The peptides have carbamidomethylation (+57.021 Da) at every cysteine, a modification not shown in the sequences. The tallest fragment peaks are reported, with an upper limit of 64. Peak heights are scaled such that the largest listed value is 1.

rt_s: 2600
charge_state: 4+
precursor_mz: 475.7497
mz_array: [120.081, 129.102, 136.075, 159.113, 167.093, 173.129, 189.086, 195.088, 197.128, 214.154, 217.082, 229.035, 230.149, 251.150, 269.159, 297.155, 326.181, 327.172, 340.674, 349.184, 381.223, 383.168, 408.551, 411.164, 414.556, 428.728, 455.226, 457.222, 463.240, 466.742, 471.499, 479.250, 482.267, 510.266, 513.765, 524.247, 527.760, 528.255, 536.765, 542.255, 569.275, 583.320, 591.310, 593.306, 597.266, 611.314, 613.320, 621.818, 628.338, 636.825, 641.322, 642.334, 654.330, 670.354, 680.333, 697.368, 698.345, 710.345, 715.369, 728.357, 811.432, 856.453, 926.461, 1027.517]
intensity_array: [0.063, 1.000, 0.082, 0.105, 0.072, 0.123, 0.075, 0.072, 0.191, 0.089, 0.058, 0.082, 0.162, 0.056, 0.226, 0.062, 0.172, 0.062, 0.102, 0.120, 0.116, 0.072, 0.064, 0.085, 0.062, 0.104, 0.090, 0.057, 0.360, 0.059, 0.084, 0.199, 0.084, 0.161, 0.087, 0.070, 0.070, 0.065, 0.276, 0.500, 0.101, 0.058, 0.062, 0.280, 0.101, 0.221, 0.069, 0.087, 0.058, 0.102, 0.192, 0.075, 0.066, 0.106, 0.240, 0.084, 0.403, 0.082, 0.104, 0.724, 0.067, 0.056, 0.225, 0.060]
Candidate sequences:
1. KAVKNSAESEGM(ox)RRAHI (0.90)
Modifications: oxidation on M12; Precursor error: -2.5 ppm; Share of listed intensity explained: 17%; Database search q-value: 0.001; Order not fixed by the main ion series: A2-K4, S6-E8, S9-E10, G11-A15, H16-I17
Fragment ions: b4(2+) at 214.154, y2-H2O at 251.150, y2 at 269.159, y7(2+) at 428.728, precursor-NH3(4+) at 471.499, b10-H2O(2+) at 513.765, y9-H2O(2+) at 527.760, y9-NH3(2+) at 528.255, y9(2+) at 536.765, y16(3+) at 591.310, y12(2+) at 680.333, b8-NH3 at 811.432, y7 at 856.453, b10-NH3 at 1027.517
Likely interfering peptide: QIRETSLDTKSVSEGHL/4 at m/z 475.75, with y3 at 326.181, y4 at 455.226, y5 at 542.255, b5 at 628.338, y6 at 641.322, b6 at 715.369, y7 at 728.357

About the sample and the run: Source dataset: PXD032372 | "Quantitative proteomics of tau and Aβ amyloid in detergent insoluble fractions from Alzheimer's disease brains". The specimen is from Homo sapiens. Recorded for this sample: material: frontal cortex; clinical group: Alzheimer's disease. The digest was prepared with Lys-N. The measurements used Orbitrap Eclipse as the mass spectrometer and HCD for fragmentation.